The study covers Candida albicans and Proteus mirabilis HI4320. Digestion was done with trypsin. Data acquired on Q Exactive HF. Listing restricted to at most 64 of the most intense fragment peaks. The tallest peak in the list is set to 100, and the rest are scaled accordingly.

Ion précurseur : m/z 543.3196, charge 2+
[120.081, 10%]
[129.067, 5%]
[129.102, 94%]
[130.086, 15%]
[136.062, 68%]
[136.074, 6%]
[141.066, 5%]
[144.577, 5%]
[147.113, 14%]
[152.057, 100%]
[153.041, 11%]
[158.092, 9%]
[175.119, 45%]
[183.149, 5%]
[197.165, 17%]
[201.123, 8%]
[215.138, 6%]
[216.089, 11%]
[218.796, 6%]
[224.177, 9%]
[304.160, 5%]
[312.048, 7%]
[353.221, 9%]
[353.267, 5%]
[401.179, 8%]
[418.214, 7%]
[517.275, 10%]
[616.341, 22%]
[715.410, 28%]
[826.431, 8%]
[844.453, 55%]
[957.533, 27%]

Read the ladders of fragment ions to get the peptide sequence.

At charge 2+, a precursor m/z of 543.3196 gives a neutral mass of 1084.625 Da.

y-ion series, C-terminus onward, starting at 19.018 (water plus a proton):
y1 175.119: +156.101 = R
y2 304.160: +129.041 = E
y4 517.275: +213.115 = possibly G + R, or N + V (order not shown)
y5 616.341: +99.066 = V
y6 715.410: +99.069 = V
y7 844.453: +129.043 = E
y8 957.533: +113.080 = L/I
MH+ exceeds the last y ion by 128.10, corresponding to K

So far the sequence reads KLEVV(213.115 Da)ER, with masses in place of the unread parts. L = Leu or Ile.

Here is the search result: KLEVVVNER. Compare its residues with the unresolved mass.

VN weighs 213.111, for the gap of 213.115.
Whole peptide: calculated 1084.624 Da, measured 1084.625.

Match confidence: 0.99
Explained peaks: 158.09: y1-17 | 175.12: y1 | 224.18: b2-18 | 304.16: y2 | 353.22: b3-18 | 401.18: y3-17 | 517.28: y4 | 616.34: y5 | 715.41: y6 | 844.45: y7 | 957.53: y8